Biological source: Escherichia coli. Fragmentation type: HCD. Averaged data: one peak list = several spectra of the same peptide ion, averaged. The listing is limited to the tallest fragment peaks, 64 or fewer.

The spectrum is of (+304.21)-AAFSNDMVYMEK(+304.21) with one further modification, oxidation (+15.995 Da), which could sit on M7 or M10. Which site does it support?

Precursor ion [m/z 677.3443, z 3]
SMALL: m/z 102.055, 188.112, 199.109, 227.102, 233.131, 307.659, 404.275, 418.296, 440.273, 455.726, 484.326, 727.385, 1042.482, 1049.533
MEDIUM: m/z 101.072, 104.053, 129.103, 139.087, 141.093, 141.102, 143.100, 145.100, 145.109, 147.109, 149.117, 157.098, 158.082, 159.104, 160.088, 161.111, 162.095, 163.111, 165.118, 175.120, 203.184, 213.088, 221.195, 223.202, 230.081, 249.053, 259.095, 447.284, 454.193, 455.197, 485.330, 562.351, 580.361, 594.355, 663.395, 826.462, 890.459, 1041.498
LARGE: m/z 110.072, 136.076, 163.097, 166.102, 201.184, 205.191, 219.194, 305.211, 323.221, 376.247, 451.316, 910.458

Assigned site M10: (+304.21)-AAFSNDMVYM(+15.99)EK(+304.21). Placement on M10 fits y4 at 890.459 and b7 at 1041.498; placement on M7 does not.

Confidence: firm
Peak identities: 102.055 (imm. E) | 104.053 (imm. M) | 136.076 (imm. Y) | 305.211 (cleaved tag) | 376.247 (b1) | 447.284 (b2) | 451.316 (y1) | 562.351 (y2-H2O) | 580.361 (y2) | 594.355 (b3) | 663.395 (y3-CH4SO) | 826.462 (y4-CH4SO) | 890.459 (y4) | 910.458 (b6) | 1041.498 (b7)